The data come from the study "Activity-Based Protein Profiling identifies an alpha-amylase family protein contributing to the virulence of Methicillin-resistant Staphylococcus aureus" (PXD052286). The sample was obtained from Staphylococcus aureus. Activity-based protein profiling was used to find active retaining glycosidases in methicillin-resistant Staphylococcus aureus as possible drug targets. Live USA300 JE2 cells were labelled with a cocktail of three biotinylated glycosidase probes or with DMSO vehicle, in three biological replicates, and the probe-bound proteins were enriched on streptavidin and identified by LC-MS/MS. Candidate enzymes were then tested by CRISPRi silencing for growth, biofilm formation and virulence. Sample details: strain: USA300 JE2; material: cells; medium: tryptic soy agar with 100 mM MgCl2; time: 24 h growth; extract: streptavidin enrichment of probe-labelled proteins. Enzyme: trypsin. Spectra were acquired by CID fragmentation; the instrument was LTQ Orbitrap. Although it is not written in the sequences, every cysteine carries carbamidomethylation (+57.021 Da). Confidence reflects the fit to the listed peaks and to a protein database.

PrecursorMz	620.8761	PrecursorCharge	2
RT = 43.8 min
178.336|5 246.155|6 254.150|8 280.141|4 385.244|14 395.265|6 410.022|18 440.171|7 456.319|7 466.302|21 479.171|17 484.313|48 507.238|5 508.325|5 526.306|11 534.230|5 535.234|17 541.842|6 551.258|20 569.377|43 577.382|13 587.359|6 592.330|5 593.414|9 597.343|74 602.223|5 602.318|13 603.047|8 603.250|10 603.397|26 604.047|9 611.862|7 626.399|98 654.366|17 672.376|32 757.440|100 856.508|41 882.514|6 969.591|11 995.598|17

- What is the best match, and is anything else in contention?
  ASILVMGPLLAR
Chance of being right: 0.99

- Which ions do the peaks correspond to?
  757.440 (y7), 626.399 (y6), 597.343 (b6-H2O), 484.313 (b5), 569.377 (y5), 856.508 (y8), 672.376 (b7), 466.302 (b5-H2O), 654.366 (b7-H2O), 995.598 (b10), 385.244 (b4), 969.591 (y9), 254.150 (b3-H2O), 456.319 (a5), 395.265 (int. PLLA), 882.514 (b9), 246.155 (y2), 541.842 (y10++)

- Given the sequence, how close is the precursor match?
  From the calculated m/z, 620.8759, an error of +0.3 ppm follows.